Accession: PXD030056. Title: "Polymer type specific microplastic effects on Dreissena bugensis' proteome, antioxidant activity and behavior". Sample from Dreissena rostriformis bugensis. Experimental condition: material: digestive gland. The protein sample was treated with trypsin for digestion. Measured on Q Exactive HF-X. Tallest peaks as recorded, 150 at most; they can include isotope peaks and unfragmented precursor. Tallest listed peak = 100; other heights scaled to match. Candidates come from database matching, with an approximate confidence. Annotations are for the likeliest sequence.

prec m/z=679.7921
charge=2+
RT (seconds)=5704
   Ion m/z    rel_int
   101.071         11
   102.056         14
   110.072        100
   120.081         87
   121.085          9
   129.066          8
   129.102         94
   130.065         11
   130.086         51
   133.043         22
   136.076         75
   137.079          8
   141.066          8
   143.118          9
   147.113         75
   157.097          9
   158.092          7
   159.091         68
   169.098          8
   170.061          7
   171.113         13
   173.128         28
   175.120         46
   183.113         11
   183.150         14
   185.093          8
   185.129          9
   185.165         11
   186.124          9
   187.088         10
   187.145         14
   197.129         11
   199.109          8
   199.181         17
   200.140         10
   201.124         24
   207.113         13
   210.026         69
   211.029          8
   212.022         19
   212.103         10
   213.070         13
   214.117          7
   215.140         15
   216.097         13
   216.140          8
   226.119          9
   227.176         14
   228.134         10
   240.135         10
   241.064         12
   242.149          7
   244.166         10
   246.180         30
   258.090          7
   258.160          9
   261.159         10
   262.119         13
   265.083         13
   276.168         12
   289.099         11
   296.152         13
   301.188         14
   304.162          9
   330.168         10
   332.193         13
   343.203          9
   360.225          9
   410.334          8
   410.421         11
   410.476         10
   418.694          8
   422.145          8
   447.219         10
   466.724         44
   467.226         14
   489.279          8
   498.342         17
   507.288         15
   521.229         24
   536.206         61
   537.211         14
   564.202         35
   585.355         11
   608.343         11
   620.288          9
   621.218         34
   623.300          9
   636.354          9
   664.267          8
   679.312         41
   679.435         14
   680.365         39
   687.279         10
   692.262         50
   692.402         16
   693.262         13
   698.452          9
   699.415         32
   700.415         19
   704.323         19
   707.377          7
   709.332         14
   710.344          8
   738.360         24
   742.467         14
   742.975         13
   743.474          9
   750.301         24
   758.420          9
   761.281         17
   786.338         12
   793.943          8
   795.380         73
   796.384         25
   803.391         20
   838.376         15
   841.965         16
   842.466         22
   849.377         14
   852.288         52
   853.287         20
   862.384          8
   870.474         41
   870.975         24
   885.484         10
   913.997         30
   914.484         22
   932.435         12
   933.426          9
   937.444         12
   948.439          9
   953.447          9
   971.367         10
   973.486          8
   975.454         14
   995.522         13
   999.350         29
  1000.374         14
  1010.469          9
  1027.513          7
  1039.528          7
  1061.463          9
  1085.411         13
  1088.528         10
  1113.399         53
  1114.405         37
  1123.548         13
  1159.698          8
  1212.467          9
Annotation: H immonium = 110.07 | F immonium = 120.08 | F immonium iso1 = 121.09 | y1-H2O = 129.10 | y1-NH3 = 130.09 | C(cam) immonium = 133.04 | y1 = 147.11 | W immonium = 159.09 | a2 = 213.07 | b2 = 241.06 | y2 = 246.18 | y3-NH3 = 343.20 | y3 = 360.23 | int. C(cam)FN = 422.15 | y8++ = 466.72 | y8++ iso1 = 467.23 | y4-H2O = 489.28 | y4 = 507.29 | a4 = 536.21 | a4 iso1 = 537.21 | b4 = 564.20 | b5 = 621.22 | a6 = 664.27 | b6 = 692.26 | b6 iso1 = 693.26 | y6 = 738.36 | y7 = 795.38 | y7 iso1 = 796.38 | b7 = 852.29 | b7 iso1 = 853.29 | y8 = 932.44 | a8 = 971.37 | b8 = 999.35 | a9 = 1085.41 | b9 = 1113.40 | b9 iso1 = 1114.41 | b10 = 1212.47
Peptide call: C(pyrocam)PWHGAC(cam)FNVK (75%)